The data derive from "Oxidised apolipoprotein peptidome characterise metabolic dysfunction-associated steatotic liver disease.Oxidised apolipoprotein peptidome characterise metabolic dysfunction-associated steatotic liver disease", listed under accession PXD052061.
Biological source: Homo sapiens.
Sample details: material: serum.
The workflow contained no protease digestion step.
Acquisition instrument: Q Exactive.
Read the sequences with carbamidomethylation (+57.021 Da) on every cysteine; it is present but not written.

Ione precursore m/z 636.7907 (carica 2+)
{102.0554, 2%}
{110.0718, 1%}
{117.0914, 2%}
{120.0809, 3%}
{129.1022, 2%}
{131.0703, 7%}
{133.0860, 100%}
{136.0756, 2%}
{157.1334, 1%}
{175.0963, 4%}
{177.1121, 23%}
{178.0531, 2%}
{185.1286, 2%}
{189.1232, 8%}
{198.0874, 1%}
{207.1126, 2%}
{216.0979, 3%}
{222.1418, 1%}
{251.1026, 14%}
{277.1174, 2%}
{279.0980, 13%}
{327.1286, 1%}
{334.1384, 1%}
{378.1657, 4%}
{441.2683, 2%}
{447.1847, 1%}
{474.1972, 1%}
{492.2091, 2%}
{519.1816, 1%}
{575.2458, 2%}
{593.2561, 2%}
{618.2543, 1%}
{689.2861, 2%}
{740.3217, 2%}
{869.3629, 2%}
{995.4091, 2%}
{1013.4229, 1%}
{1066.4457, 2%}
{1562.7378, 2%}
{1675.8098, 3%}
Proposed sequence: DYVSQFEGSALG [very strong, 99%]
Mods: none
Formula: C56H81N13O21
Calculated monoisotopic mass: 1271.5670 Da
Precursor error: -0.1 ppm
Matched intensity: 29%
From protein: Apolipoprotein A-I (APOA1, P02647)
Taxon: Homo sapiens
Peak assignments: 189.1232 is y2 | 279.0980 is b2 | 378.1657 is b3 | 593.2561 is b5 | 740.3217 is b6 | 869.3629 is b7 | 1013.4229 is b9 | 447.1847 is b4-H2O | 575.2458 is b5-H2O | 995.4091 is b9-H2O | 1066.4457 is b10-H2O | 251.1026 is a2 | 198.0874 is int GSA-H2O | 216.0979 is int GSA | 334.1384 is int FEG | 492.2091 is int SQFE | 102.0554 is immonium E | 120.0809 is immonium F | 136.0756 is immonium Y